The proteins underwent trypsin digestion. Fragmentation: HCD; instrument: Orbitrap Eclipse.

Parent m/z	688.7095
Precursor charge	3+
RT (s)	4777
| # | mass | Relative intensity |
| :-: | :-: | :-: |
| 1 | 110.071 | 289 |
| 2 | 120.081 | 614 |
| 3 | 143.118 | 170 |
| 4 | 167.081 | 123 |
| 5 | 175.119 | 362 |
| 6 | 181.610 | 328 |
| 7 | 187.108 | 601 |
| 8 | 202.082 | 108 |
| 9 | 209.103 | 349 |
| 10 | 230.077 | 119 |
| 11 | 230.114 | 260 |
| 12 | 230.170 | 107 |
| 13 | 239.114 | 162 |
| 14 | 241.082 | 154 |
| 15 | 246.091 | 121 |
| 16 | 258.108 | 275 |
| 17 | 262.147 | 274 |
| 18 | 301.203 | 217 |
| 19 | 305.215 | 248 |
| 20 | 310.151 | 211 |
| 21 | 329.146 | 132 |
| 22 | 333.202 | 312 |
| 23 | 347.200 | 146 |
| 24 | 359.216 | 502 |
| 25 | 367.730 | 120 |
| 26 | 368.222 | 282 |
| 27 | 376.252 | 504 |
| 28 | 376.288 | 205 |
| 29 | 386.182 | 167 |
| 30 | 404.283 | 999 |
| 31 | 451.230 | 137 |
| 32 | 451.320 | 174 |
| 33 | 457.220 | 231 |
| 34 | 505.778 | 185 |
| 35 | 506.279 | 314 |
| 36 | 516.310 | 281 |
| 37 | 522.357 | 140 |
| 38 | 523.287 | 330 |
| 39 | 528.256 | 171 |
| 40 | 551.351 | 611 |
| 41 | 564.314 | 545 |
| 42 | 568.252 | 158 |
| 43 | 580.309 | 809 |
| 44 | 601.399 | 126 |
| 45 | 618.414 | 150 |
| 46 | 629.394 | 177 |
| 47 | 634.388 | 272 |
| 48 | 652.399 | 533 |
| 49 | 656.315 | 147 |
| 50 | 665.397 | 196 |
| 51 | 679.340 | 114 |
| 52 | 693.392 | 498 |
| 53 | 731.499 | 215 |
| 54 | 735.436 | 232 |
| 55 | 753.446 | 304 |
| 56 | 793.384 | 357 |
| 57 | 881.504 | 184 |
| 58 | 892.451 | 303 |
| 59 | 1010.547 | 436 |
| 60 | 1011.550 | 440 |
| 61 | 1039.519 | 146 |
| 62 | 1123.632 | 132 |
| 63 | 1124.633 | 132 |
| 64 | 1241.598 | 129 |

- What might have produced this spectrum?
  (+304.21)-VFTTQELVQAFTHAPA (firm, 99%)

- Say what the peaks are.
  404.283 b1+ | 120.081 Imm-F | 551.351 b2+ | 187.108 y2+ | 652.399 b3+ | 1011.550 b6+ 13C | 1010.547 b6+ | 753.446 b4+ | 110.071 Imm-H | 634.388 b3-H2O+ | 305.215 tag ion | 735.436 b4-H2O+ | 457.220 AFTH internal | 310.151 THA internal | 376.288 a1+ | 881.504 b5+ | 386.182 FTH internal | 1124.633 b7+ 13C | 1123.632 b7+

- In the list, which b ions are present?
  b1, b2, b3, b4, b5, b6 and b7.